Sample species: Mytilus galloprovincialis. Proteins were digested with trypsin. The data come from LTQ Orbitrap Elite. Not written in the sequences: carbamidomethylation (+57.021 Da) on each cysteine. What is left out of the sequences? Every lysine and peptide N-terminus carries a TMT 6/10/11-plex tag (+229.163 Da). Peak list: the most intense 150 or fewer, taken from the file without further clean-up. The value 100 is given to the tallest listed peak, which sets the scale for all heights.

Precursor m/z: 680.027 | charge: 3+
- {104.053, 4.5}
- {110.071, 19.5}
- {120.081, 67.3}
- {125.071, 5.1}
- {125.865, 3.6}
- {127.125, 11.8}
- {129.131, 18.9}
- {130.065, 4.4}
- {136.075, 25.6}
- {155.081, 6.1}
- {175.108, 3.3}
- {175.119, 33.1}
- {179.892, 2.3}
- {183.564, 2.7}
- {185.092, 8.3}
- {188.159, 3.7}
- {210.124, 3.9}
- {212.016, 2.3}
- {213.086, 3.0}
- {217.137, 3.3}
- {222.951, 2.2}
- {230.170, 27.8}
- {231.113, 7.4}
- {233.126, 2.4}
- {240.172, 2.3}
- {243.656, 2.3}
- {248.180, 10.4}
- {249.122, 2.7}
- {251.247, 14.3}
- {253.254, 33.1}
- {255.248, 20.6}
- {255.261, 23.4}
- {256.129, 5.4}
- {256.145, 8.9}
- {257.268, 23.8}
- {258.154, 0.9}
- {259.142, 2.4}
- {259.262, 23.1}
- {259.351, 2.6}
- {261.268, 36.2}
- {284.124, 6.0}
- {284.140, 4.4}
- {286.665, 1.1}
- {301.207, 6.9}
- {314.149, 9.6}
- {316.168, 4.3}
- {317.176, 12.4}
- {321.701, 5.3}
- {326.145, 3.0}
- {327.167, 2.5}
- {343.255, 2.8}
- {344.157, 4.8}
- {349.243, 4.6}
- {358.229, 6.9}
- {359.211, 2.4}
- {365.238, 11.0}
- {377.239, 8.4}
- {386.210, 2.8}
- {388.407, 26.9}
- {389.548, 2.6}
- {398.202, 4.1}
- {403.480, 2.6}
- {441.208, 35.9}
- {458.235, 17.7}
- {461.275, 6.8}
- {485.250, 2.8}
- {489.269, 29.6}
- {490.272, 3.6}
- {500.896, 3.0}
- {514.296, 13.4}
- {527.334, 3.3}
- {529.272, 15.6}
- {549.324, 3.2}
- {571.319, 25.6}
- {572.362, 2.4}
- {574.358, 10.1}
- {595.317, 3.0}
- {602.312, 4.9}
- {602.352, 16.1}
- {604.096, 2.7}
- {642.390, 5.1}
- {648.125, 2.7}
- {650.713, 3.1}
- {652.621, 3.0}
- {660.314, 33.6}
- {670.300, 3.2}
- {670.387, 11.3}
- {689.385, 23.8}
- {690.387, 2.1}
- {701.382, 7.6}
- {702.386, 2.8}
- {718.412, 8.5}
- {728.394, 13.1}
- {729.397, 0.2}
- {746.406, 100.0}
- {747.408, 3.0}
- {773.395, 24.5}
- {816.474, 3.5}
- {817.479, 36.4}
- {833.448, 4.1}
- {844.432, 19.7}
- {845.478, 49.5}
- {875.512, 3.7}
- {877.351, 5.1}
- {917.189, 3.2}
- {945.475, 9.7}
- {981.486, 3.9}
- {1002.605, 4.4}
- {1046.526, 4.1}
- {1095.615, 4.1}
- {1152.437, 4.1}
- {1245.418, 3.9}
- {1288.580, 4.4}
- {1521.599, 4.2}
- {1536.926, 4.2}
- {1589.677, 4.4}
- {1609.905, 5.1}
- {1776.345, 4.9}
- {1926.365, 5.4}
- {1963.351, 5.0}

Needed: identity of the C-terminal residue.
Arginine (R).

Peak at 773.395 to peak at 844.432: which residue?
They sit 71.037 apart, and that matches alanine (A) (residue mass 71.037).

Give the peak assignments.
y1: 175.119
y4: 458.235
y5: 529.272
y6: 660.314
y7: 773.395
y8: 844.432
y9: 945.475
y10: 1046.526
b1: 301.207
b2: 358.229
b3: 489.269
b4: 602.352
b5: 689.385
b6: 746.406
b7: 845.478
y3-NH3: 344.157
y4-NH3: 441.208
b6-H2O: 728.394
a3: 461.275
a4: 574.358
a6: 718.412
a7: 817.479
internal PG: 155.081
internal FT-H2O: 231.113
internal FT: 249.122
internal PGE: 284.124
internal AIM: 316.168
imm. M: 104.053
imm. F: 120.081
tag ion: 230.170
tag reporter: 127.125
tag reporter: 129.131
b3 iso1: 490.272
b5 iso1: 690.387
b6-H2O iso1: 729.397
b6 iso1: 747.408

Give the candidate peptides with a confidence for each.
AGMLSGVFTTAIMAPGER (secure, 99%)